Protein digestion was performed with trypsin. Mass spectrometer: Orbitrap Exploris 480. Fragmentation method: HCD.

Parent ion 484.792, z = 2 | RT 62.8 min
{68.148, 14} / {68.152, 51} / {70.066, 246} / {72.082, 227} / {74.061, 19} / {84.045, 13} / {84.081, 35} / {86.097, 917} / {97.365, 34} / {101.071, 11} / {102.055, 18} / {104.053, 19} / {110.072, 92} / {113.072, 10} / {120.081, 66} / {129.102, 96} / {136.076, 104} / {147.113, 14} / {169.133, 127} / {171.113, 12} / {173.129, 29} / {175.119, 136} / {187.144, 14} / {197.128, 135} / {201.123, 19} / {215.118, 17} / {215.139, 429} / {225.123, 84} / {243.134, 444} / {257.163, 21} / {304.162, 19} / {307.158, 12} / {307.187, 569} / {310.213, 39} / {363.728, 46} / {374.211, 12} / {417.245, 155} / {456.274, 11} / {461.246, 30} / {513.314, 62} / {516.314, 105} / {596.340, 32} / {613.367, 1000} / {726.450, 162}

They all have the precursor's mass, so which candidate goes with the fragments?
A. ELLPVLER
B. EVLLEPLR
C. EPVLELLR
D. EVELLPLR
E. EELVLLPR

Selected: A, ELLPVLER. Number of matched b and y ions: 9 for A, 1 for B, 1 for C, 1 for D and 1 for E.

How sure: 99%
Peak assignments: 70.066 = imm(P), 72.082 = imm(V), 84.045 = imm(E-H2O), 86.097 = imm(L/I), 102.055 = a1, 169.133 = internal PV-CO, 175.119 = y1, 197.128 = internal PV, 215.139 = a2, 225.123 = b2-H2O, 243.134 = b2, 304.162 = y2, 307.187 = y5^2, 310.213 = internal LPV, 363.728 = y6^2, 417.245 = y3, 516.314 = y4, 596.340 = y5-NH3, 613.367 = y5, 726.450 = y6